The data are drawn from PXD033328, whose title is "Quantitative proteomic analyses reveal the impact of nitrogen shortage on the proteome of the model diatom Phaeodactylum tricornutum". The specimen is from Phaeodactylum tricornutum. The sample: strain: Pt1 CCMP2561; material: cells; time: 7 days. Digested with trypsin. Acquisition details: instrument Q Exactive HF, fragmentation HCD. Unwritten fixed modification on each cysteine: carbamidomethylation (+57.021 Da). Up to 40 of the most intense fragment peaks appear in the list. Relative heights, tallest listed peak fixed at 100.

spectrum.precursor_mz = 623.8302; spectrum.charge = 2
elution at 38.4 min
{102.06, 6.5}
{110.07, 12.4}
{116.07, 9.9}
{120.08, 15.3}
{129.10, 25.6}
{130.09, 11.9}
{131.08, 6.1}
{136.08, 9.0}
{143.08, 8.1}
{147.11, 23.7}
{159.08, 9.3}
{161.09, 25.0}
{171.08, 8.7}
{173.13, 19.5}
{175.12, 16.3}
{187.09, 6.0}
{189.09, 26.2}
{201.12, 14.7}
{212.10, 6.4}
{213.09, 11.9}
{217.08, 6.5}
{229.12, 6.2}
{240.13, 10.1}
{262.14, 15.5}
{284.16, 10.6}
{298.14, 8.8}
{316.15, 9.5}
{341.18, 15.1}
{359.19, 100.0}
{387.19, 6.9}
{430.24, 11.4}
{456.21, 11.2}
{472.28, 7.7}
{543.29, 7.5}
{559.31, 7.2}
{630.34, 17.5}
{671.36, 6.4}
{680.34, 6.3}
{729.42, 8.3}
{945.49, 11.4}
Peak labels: 129.10 [y1-H2O] | 130.09 [y1-NH3] | 131.08 [int(AS-CO)] | 147.11 [y1] | 159.08 [int(AS)] | 161.09 [a2] | 171.08 [b2-H2O] | 173.13 [int(SI-CO)] | 189.09 [b2] | 201.12 [int(SI)] | 213.09 [int(PD)] | 217.08 [int(DT)] | 229.12 [int(ID)] | 262.14 [y2] | 284.16 [b3-H2O] | 298.14 [int(SID-H2O)] | 316.15 [int(SID)] | 341.18 [y3-H2O] | 359.19 [y3] | 472.28 [y4] | 559.31 [y5] | 630.34 [y6] | 729.42 [y7] | 945.49 [y9]
Plausible peptides:
1) TSIDTVASIPDK [0.99]
Calculated monoisotopic mass: 1245.6452 Da; Backbone bonds with an ion: 9 of 11; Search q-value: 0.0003; From protein: Uncharacterized protein (PHATRDRAFT_42663, B7FP39); Protein positions: 283-294; Measured neutral mass: 1245.646 Da